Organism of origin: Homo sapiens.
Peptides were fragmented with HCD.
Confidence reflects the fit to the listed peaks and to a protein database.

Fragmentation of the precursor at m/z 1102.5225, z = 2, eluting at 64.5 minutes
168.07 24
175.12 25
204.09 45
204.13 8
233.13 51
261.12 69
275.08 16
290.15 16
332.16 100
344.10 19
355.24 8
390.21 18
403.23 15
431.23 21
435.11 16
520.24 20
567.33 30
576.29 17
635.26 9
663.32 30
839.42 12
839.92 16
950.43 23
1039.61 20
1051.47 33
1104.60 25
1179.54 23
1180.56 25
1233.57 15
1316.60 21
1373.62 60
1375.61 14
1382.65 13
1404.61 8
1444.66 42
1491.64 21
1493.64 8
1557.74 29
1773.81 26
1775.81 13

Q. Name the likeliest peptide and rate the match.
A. PYAVSELAGHQTSAESWGTGR
Conf.: firm, 99%

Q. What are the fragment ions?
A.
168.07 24 ?
175.12 25 y1
204.09 45 ?
204.13 8 ?
233.13 51 a2
261.12 69 b2
275.08 16 ?
290.15 16 ?
332.16 100 b3
344.10 19 ?
355.24 8 ?
390.21 18 y4
403.23 15 a4
431.23 21 b4
435.11 16 ?
520.24 20 ?
567.33 30 ?
576.29 17 y5
635.26 9 ?
663.32 30 y6
839.42 12 ?
839.92 16 ?
950.43 23 y9
1039.61 20 ?
1051.47 33 y10
1104.60 25 ?
1179.54 23 y11
1180.56 25 ?
1233.57 15 ?
1316.60 21 y12
1373.62 60 y13
1375.61 14 ?
1382.65 13 ?
1404.61 8 ?
1444.66 42 y14
1491.64 21 ?
1493.64 8 ?
1557.74 29 y15
1773.81 26 y17
1775.81 13 ?

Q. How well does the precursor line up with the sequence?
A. Computed m/z 1102.5220, giving +0.5 ppm error.